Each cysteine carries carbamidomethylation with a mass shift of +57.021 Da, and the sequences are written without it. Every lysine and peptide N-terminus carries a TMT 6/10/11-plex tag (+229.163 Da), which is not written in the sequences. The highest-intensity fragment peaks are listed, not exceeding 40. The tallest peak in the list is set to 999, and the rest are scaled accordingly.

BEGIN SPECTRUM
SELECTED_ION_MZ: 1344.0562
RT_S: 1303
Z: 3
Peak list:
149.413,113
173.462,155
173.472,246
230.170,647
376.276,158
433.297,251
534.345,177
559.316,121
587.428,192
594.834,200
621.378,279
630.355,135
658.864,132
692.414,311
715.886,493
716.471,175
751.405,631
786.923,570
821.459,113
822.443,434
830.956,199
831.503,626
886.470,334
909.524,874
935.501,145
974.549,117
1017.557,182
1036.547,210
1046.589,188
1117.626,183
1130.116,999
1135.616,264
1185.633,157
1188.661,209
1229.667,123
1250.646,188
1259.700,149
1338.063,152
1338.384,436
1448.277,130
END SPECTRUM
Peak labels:
y1 +K: 376.276
y2 +G: 433.297
y3 +T: 534.345
y4 +S: 621.378
y5 +A: 692.414
y6 +E: 821.459
y7 +N: 935.501
y8 +T: 1036.547
y9 +V: 1135.616
y10 +D: 1250.646
y13++ +PLK: 909.524
y15++ +SE: 1017.557
y17++ +PQ: 1130.116
y19++ +AQ: 1229.667
b1 +K: 587.428
b2 +E: 716.471
b3 +D: 831.503
b6 +SGA: 1046.589
b7 +A: 1117.626
b7++: 559.316
b8 +A: 1188.661
b8++: 594.834
b9 +A: 1259.700
b9++: 630.355
b10++ +G: 658.864
b11++ +N: 715.886
b12++ +A: 751.405
b13++ +A: 786.923
b14++ +A: 822.443
b15++ +Q: 886.470
b23++: 1448.277
y18-NH3++: 1185.633
prec-H2O+++: 1338.063
prec-NH3+++: 1338.384
intact tag: 230.170
Putative peptide: KEDSGAAAAGNAAAQPQSEPLKDVTNEASTGK (confident)
Mods: only the fixed ones | Chemical formula: C159[13C]16H289N43[15N]4O60 | Calculated monoisotopic mass: 4029.1426 Da | Intensity explained: 93% | Bonds covered: 25 of 31 | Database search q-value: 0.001 | Source protein: RRM domain-containing protein (CTHT_0034440, G0S6C7) | Organism: Chaetomium thermophilum | Order not shown by the fragments: S4-A6, P16-Q17, S18-E19, P20-K22

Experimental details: The sample under study is from Thermochaetoides thermophila. Recorded for this sample: strain: CGMCC 3.17990; material: mycelium; medium: CCM medium; time: 3 days growth; temperature: 30, 50 and 55 °C mixed in one TMT set; fraction: 4. The digesting enzyme was trypsin. Note that the data were acquired on Q Exactive Plus with HCD fragmentation.